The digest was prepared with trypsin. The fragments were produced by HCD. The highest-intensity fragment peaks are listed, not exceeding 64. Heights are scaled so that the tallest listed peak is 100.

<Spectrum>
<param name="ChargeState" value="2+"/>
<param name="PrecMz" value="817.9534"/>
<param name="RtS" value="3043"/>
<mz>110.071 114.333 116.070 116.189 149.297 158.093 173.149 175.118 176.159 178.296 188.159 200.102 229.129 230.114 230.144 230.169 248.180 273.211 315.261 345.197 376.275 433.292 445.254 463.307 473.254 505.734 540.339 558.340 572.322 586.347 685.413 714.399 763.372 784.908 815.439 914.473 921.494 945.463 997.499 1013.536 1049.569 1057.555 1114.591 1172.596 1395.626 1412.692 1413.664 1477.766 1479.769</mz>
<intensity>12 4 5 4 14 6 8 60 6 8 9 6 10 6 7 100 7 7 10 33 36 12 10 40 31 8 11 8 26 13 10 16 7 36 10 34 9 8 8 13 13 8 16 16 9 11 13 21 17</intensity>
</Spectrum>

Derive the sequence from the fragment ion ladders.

A precursor at m/z 817.9534 with charge 2+ means a neutral mass of 1633.892 Da.

The y ions, taken from the C-terminus, build up from water plus a proton (19.018):
y1 376.275: +357.257 = K(+229.16)
y2 463.307: +87.032 = S
y? 921.494: +458.187 = unidentified residues
y? 1049.569: +128.075 = Q
Beyond the last y ion, up to the whole peptide (MH+): 585.33 = unidentified residues

b series, read from the N-terminus, beginning at a proton (1.007):
b1 345.197: +344.190 = D with the terminal +229.16
b2 473.254: +128.057 = Q
b3 586.347: +113.093 = L/I
b4 714.399: +128.052 = Q
b5 815.439: +101.040 = T
b7 1057.555: +242.116 = a gap that could be E + L/I, or N + Q
b8 1172.596: +115.041 = D
Delta mass, final b ion to full peptide (MH+ minus water): 444.29 = a gap that could be K(+229.16) + S

Partial sequence: [TMT6plex]-DQLQT[242.116 Da]DSK[TMT6plex]. Read L as L or I.

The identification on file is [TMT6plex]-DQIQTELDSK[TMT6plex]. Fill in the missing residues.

Gap 242.116 -> EL (242.127)
Peptide mass: 1633.893 Da (calculated).

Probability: 99%
Peak assignments:
230.169: intact tag
463.307: y2+
376.275: y1+
345.197: b1+
473.254: b2+
1172.596: b8+
714.399: b4+
1049.569: y7+
586.347: b3+
445.254: a2+
815.439: b5+
921.494: y6+
558.340: a3+
1057.555: b7+